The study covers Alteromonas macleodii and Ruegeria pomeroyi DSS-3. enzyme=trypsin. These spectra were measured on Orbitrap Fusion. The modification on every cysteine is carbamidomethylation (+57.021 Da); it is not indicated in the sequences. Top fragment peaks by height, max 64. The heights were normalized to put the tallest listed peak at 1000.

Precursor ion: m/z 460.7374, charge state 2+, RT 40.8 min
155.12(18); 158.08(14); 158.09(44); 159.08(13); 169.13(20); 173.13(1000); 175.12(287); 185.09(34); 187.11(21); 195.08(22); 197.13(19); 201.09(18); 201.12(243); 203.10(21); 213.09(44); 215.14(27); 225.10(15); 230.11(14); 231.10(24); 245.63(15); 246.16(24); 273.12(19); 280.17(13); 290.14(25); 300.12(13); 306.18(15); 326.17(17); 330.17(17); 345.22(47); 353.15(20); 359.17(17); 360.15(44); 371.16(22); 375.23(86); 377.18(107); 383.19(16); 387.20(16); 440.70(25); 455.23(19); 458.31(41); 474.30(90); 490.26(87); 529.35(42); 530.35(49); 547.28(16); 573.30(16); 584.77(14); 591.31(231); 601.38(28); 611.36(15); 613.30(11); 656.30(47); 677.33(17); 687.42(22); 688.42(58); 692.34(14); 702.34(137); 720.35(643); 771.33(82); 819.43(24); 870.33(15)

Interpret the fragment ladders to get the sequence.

The neutral mass of the precursor (m/z 460.7374, 2+) is 919.460 Da.

The y ions, taken from the C-terminus, build up from water plus a proton (19.018):
y1 175.12: +156.10 = R
y2 290.14: +115.02 = D
y3 377.18: +87.04 = S
y4 490.26: +113.08 = L/I
y5 591.31: +101.05 = T
y6 720.35: +129.04 = E
Last y ion to whole peptide (MH+): 200.12 = possibly L/I + S, or T + V

b ladder from the N-terminus, baseline proton = 1.007:
b2 201.12: +200.11 = possibly L/I + S, or T + V
b3 330.17: +129.05 = E

Putting the steps together: <200.11>ETLSDR. This is not a full sequence. I and L are not distinguished.

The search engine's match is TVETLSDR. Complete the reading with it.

200.11 Da is TV, whose residues add up to 200.116.
Whole peptide: calculated 919.461 Da, measured 919.460.

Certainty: 0.99
Peak annotations: y1-NH3 158.09 | a2 173.13 | y1 175.12 | internal TL-H2O 197.13 | b2 201.12 | internal ET-CO 203.10 | internal ET-H2O 213.09 | internal TL 215.14 | internal ET 231.10 | y4++ 245.63 | y2-NH3 273.12 | y2 290.14 | b3 330.17 | y3-H2O 359.17 | y3-NH3 360.15 | y3 377.18 | y4 490.26 | y5-H2O 573.30 | y5 591.31 | y6-H2O 702.34 | y6 720.35